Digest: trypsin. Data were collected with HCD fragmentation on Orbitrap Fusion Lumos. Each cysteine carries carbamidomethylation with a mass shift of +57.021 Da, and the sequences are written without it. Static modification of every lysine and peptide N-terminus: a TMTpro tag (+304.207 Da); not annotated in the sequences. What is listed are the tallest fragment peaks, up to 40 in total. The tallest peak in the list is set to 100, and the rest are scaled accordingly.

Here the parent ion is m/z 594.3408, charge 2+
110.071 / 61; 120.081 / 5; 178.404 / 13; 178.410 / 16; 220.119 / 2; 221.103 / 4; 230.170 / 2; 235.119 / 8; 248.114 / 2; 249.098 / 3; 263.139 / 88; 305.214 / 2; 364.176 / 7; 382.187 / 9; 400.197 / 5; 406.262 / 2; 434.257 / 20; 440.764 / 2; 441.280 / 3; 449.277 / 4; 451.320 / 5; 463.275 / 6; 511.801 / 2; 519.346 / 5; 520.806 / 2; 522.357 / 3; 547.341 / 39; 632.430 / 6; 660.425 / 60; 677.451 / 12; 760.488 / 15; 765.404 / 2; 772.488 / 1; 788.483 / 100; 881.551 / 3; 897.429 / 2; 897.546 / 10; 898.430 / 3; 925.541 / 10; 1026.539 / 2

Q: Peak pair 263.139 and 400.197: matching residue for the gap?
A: Gap: 137.058 | Match: histidine (H) | Residue mass: 137.059

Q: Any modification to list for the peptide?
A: No, none to report.

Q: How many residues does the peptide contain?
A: 7 residues in total.

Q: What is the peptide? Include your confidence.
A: ELLQHPF
P(correct): 0.98
Also possible: none

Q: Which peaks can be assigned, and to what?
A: 788.48 -> b4; 263.14 -> y2; 110.07 -> Imm-H; 660.43 -> b3; 547.34 -> b2; 434.26 -> b1; 760.49 -> a4; 925.54 -> b5; 897.55 -> a5; 382.19 -> y3-H2O; 235.12 -> int HP; 463.28 -> b5 2+; 632.43 -> a3; 400.20 -> y3; 120.08 -> Imm-F; 519.35 -> a2; 406.26 -> a1; 305.21 -> cleaved tag; 511.80 -> b6 2+

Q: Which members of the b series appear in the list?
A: b1, b2, b3, b4, b5 and b6.

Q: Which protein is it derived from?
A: Serine/threonine-protein kinase PAK 2 (PAK2, Q13177), residues 493 to 499; the same sequence is also encoded elsewhere (other genes: 1).

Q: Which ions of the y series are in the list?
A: y2 and y3.